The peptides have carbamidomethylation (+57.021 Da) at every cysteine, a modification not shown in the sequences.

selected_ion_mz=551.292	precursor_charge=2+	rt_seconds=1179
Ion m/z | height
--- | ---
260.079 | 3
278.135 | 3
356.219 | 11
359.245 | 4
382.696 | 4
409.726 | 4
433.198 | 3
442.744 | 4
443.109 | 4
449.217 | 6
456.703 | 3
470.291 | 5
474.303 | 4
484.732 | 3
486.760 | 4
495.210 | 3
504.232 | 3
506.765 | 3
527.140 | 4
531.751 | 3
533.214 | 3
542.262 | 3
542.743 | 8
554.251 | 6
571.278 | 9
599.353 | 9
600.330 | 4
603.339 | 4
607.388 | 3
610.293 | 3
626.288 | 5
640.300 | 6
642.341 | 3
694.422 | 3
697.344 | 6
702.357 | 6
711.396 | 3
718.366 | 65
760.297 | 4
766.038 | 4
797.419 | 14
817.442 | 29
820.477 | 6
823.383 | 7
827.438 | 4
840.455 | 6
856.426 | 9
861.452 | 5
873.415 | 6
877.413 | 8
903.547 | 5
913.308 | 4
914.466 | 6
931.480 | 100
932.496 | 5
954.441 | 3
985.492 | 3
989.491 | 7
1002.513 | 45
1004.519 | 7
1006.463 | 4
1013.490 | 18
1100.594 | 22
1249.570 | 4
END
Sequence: VANVDELVDK
Estimated confidence: near certain, 99%
Theoretical neutral mass: 1100.5714 Da; Intensity explained: 47%; Bond coverage: 7 of 9; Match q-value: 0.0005; Residues whose order the peaks leave open: L7-V8, D9-K10
Fragment assignments: 474.30 -> y4, 603.34 -> y5, 610.29 -> b6-18, 718.37 -> y6, 817.44 -> y7, 840.46 -> b8, 914.47 -> y8-17, 931.48 -> y8, 985.49 -> y9-17, 1002.51 -> y9

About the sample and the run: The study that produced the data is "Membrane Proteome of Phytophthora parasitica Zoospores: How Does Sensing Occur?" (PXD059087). In terms of species, the sample is from Phytophthora nicotianae. The sample: material: zoospore flagella membrane fraction; time: zoospore stage; medium: V8 liquid medium, then 2% water agar for 7 days, zoospores released in water; extract: membrane-enriched (Mem-PER), SDS-PAGE gel band in-gel tryptic digest. Cleavage enzyme: trypsin. Instrument | timsTOF Pro.